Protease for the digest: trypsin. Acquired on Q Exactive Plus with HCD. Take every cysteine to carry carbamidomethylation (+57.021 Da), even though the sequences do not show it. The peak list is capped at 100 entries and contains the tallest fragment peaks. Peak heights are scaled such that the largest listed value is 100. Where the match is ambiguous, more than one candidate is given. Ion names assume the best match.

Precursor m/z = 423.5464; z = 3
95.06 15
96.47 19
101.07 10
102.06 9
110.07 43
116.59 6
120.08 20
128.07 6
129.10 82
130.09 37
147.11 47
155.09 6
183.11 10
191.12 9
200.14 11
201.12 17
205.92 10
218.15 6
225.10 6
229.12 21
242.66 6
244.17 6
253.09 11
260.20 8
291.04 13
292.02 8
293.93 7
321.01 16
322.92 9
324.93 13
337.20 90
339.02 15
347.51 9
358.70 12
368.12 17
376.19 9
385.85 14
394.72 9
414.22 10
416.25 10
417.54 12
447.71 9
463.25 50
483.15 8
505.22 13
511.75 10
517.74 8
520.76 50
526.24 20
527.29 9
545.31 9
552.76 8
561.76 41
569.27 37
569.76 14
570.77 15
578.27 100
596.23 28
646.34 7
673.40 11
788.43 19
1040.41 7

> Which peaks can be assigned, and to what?
578.27,y10^2
337.20,y6^2
129.10,y1-H2O
463.25,y8^2
520.76,y9^2
147.11,y1
110.07,immonium H
561.76,b10^2
130.09,y1-NH3
569.27,y10-H2O^2
596.23,b5
229.12,b2
526.24,b9^2
788.43,y7
368.12,internal-DDH
201.12,a2
385.85,y10^3
569.76,y10-NH3^2
417.54,p-H2O^3
673.40,y6
253.09,internal-DH
200.14,y2-H2O
511.75,y9-H2O^2
416.25,y4
394.72,y7^2
347.51,y9^3
483.15,internal-DDHD
517.74,b9-NH3^2
552.76,b10-H2O^2
225.10,internal-DH-CO
218.15,y2

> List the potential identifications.
LDDHDTRPTAK
Estimated confidence: confident, 99%